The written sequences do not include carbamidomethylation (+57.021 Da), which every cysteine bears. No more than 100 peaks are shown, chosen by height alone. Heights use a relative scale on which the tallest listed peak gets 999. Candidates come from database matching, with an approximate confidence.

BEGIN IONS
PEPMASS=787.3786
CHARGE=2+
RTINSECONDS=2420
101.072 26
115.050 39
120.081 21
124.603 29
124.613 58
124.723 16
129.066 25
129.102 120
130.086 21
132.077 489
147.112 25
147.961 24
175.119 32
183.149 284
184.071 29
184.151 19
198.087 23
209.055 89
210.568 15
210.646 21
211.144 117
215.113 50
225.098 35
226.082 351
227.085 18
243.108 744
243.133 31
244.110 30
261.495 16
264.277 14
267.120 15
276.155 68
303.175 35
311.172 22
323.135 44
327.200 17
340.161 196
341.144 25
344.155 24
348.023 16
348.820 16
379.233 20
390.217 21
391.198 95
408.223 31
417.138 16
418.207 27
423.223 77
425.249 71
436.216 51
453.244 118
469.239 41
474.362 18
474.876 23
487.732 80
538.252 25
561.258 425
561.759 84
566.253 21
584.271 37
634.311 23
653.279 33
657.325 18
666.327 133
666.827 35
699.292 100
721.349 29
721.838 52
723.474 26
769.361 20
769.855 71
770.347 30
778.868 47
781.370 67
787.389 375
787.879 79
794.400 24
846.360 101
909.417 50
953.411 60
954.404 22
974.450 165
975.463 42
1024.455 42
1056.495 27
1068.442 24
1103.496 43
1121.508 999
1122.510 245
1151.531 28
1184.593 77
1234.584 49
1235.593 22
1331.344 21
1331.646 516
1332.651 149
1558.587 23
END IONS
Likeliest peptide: NQPIPAGDKDDFKE
Conf.: confident, 99%
Other candidates: none close
Mods: none
Theoretical neutral mass: 1572.7420 Da
Error: +0.4 ppm
Residues the ladder does not order: N1-Q2, G7-D8, K13-E14
Explained peaks:
mz,ion
101.072,immonium Q
120.081,immonium F
129.066,int AG
183.149,int PI-CO
184.151,int PI-CO+i
211.144,int PI
215.113,a(2)
225.098,b(2)-H2O
226.082,b(2)-NH3
227.085,b(2)-NH3+i
243.108,b(2)
244.110,b(2)+i
276.155,y(2)
323.135,b(3)-NH3
340.161,b(3)
341.144,int PAGD
379.233,int PIPA
391.198,int DFK
423.223,y(3)
425.249,a(4)
436.216,b(4)-NH3
453.244,b(4)
469.239,int PAGDK
538.252,y(4)
561.258,y(10)(2+)
561.759,y(10)(2+)+i
653.279,y(5)
657.325,y(12)-H2O(2+)
666.327,y(12)(2+)
666.827,y(12)(2+)+i
721.349,y(13)-H2O(2+)
721.838,y(13)-NH3(2+)
778.868,p-NH3(2+)
781.370,y(6)
953.411,y(8)
1024.455,y(9)
1103.496,y(10)-H2O
1121.508,y(10)
1122.510,y(10)+i
1151.531,b(11)
1234.584,y(11)
1235.593,y(11)+i
1331.646,y(12)
1332.651,y(12)+i

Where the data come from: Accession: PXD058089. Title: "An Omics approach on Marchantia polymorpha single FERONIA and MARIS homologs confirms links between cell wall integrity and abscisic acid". Organism of origin: Marchantia polymorpha. Sample conditions: run type: fraction series; material: thallus with rhizoids; pooled conditions: Tak-1, Tak-2, Mpfer-1, Mpmri-1; extract: strong cation exchange fractionation; fraction: SCX fraction 5. Enzyme: trypsin. Run on Q Exactive Plus, fragmented with HCD.